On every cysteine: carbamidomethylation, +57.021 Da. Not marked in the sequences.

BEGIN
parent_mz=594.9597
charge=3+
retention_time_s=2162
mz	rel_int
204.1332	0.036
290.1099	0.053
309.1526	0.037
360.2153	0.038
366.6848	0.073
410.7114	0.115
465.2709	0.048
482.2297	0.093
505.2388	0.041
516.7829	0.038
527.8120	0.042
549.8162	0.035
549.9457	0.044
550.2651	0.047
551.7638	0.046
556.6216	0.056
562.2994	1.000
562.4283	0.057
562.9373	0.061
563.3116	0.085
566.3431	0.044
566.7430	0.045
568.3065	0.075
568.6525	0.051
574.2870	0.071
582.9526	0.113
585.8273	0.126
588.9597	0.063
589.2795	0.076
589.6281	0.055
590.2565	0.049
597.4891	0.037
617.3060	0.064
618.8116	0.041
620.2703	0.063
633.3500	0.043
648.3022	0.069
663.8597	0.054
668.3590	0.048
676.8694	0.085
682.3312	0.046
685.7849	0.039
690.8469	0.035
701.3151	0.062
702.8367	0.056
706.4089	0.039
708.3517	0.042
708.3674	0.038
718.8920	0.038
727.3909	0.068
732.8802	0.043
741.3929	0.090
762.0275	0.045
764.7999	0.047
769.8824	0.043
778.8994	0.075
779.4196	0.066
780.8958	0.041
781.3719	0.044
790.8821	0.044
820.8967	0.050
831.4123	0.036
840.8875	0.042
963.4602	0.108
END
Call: LRLS[Phospho]NRPAFMPSEGK (confidence 60%) or LRIS[Phospho]NRPAFMPSEGK (confidence 40%)
Peak identities for the leading candidate: 204.13 y2, 648.30 y6, 963.46 y9, 482.23 y9(2+), 617.31 y11(2+), 550.27 b4, 410.71 b6(2+), 682.33 b11(2+), 551.76 y10-17(2+), 708.35 y13-98(2+), 566.34 b5-98, 633.35 b11-98(2+), 676.87 b12-98(2+), 741.39 b13-98(2+), 781.37 b13-18(2+), 562.30 p-98(3+), 588.96 p-18(3+), 589.28 p-17(3+)

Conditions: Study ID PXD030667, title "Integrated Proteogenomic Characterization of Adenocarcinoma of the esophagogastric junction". Organism(s): Homo sapiens. Proteolysis: trypsin. These spectra were measured on autoflex.